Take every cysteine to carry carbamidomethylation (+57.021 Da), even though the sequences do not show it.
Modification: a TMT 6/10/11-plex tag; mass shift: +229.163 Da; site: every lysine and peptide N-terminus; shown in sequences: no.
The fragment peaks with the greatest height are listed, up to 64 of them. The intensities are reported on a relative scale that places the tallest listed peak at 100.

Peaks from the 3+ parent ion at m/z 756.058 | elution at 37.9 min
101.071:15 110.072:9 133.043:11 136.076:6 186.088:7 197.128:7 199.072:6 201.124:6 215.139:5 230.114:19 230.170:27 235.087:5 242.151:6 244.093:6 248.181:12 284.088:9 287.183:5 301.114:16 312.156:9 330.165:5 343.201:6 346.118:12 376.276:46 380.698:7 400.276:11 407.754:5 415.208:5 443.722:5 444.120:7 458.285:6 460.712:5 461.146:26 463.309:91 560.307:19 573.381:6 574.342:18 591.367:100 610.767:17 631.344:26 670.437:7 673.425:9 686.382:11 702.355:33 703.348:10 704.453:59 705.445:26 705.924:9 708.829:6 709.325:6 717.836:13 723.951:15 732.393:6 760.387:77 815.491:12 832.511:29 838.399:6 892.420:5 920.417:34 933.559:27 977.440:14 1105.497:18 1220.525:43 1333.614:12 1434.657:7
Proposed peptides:
  GLCAECGQDLTQLQSK (prob. 99%)
Molecular formula: C88[13C]8H162N24[15N]2O32S2 | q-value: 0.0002 | Observed mass: 2265.152 Da
Interpreted peaks:
101.071 15 Imm-Q
110.072 9 ?
133.043 11 Imm-C(cam)
136.076 6 ?
186.088 7 internal-GQ
197.128 7 internal-LT-18
199.072 6 ?
201.124 6 ?
215.139 5 internal-LT
230.114 19 internal-TQ
230.170 27 intact tag
235.087 5 ?
242.151 6 internal-QL
244.093 6 internal-QD
248.181 12 ?
284.088 9 ?
287.183 5 y3-18^2
301.114 16 internal-GQD
312.156 9 internal-DLT-18
330.165 5 internal-DLT
343.201 6 ?
346.118 12 internal-CGQ
376.276 46 y1
380.698 7 ?
400.276 11 b2
407.754 5 y5-18^2
415.208 5 ?
443.722 5 ?
444.120 7 ?
458.285 6 ?
460.712 5 ?
461.146 26 internal-CGQD
463.309 91 y2
560.307 19 b3
573.381 6 ?
574.342 18 y3-17
591.367 100 y3
610.767 17 ?
631.344 26 b4
670.437 7 ?
673.425 9 ?
686.382 11 ?
702.355 33 ?
703.348 10 ?
704.453 59 y4
705.445 26 ?
705.924 9 ?
708.829 6 ?
709.325 6 ?
717.836 13 ?
723.951 15 ?
732.393 6 a5
760.387 77 b5
815.491 12 y5-17
832.511 29 y5
838.399 6 ?
892.420 5 a6
920.417 34 b6
933.559 27 y6
977.440 14 b7
1105.497 18 b8
1220.525 43 b9
1333.614 12 b10
1434.657 7 b11

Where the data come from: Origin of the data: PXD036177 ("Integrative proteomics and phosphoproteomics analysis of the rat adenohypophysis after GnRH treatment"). Sample source (organism): Rattus norvegicus. Proteins were proteolysed with trypsin. Precursors were fragmented using HCD; instrument: Q Exactive HF.